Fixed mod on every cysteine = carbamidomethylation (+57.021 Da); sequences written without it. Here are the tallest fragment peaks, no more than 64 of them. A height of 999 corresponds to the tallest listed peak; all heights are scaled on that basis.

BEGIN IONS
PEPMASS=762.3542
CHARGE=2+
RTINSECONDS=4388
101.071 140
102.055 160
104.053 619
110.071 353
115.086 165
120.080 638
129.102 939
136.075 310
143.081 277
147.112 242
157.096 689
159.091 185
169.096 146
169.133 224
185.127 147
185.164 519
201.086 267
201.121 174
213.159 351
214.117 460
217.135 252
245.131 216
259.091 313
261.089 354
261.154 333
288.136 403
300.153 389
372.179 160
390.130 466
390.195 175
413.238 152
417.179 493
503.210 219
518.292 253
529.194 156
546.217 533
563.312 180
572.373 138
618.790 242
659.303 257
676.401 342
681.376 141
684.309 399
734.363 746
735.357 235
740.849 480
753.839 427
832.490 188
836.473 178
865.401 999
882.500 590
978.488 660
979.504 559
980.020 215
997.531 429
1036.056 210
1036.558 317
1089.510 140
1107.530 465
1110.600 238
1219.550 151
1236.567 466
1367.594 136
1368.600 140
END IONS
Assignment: [Carbamyl]-LMEEIMSEKENK, 0.99
Modifications: carbamylation on the N-terminus
Elemental formula: C62H106N16O24S2
Theoretical neutral mass: 1522.7007 Da
Share of listed intensity explained: 53%
Bond coverage: 10 of 11
Source protein: Probable ATP-dependent RNA helicase DDX5 (DDX5, P17844)
Residues whose order the peaks leave open: S7-E8
Peak identities: 147.112 y1; 261.154 y2; 390.195 y3; 518.292 y4; 734.363 y6; 865.401 y7; 978.488 y8; 1107.530 y9; 1236.567 y10; 618.790 y10++; 684.309 y11++; 157.096 b1; 288.136 b2; 417.179 b3; 546.217 b4; 659.303 b5; 1089.510 y9-H2O; 1219.550 y10-NH3; 129.102 a1; 753.839 prec-NH3++; 217.135 int. IM-CO; 245.131 int. IM; 259.091 int. EE; 261.089 int. ME; 390.130 int. MEE; 102.055 Imm-E; 104.053 Imm-M

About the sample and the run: Taxonomy: Homo sapiens. Sample conditions: extract: whole proteome; method: triplex SILAC (light/medium/heavy), basic reversed-phase fractionation, Q Exactive; silac mix: light lenalidomide 1 uM, medium lenalidomide 10 uM, heavy DMSO; fraction: 22. Peptides were generated by digestion with trypsin. Method used for fragmentation: HCD.